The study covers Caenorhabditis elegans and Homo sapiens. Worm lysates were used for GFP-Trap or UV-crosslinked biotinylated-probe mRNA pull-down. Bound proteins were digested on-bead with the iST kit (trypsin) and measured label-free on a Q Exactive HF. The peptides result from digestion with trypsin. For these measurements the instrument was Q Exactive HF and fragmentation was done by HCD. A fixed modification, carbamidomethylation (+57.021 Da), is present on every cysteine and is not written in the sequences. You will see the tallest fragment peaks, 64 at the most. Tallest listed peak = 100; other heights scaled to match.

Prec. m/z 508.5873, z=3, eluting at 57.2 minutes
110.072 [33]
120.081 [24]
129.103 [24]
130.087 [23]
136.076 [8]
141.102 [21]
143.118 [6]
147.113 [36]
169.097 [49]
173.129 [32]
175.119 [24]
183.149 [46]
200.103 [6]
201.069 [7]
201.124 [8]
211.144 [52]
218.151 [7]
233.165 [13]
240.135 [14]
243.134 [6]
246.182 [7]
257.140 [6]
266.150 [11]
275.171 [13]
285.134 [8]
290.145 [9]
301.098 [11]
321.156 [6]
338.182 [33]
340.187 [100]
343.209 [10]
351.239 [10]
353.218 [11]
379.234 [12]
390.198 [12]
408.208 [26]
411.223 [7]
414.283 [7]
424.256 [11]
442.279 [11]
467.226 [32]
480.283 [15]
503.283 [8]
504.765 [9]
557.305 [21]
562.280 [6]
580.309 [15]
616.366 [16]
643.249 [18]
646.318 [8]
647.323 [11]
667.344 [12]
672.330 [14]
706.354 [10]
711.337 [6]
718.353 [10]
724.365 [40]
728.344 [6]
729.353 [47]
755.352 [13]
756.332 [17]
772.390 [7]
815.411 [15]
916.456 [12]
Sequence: RVSVDDGAGSIEYR (confident, 99%)
Chemical formula: C63H102N20O24; Error: +1.6 ppm; Bond coverage: 11 of 13; Protein match: rRNA 2'-O-methyltransferase fibrillarin (fib-1, Q22053); Protein positions: 153-166
Explained peaks: b2-NH3²⁺ (120.081); imm. Y (136.076); y1 (175.119); y2-NH3 (321.156); y2 (338.182); b3 (343.209); a4 (414.283); b4 (442.279); y3 (467.226); b5 (557.305); y4 (580.309); y5 (667.344); b6 (672.330); y6-H2O (706.354); b7-H2O (711.337); y6 (724.365); b7 (729.353)